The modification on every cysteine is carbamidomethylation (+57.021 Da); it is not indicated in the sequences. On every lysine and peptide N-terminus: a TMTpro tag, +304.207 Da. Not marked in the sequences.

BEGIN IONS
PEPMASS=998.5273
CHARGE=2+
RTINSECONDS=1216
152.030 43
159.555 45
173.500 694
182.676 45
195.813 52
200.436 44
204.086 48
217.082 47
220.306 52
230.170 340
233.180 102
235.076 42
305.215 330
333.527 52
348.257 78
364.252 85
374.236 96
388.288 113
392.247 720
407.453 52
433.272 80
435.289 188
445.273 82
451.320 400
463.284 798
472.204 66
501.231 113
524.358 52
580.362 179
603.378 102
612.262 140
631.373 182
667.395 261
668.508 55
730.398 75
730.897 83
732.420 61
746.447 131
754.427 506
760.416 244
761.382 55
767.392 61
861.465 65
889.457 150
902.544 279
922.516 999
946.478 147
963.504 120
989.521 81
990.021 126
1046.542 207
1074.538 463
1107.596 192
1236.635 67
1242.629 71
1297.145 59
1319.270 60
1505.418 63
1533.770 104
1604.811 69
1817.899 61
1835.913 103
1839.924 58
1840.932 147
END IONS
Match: SAPAEEGQPASSEK (99%)
Mods: only the fixed ones
Chemical formula: C72[13C]14H140N18[15N]4O31
Precursor error: -0.3 ppm
Measured neutral mass: 1995.040 Da
Stretches of unproven order: P3-A4, P9-A10
Fragment ions: 451.32 y1, 580.36 y2, 667.40 y3, 754.43 y4, 922.52 y6, 1107.60 y8, 1236.64 y9, 1533.77 y12, 767.39 y12^2, 1604.81 y13, 392.25 b1, 463.28 b2, 631.37 b4, 760.42 b5, 889.46 b6, 946.48 b7, 1074.54 b8, 1242.63 b10, 445.27 b2-H2O, 364.25 a1, 435.29 a2, 603.38 a4, 732.42 a5, 861.47 a6, 1046.54 a8, 989.52 parent-H2O^2, 990.02 parent-NH3^2, 217.08 SE internal, 472.20 PASSE internal, 612.26 PAEEGQ internal, 305.22 intact tag

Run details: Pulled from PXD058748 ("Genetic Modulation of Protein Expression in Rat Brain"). Sample organism: Rattus norvegicus. Sample conditions: material: whole brain. The sample was digested using trypsin. Run on Orbitrap Fusion, fragmented with HCD.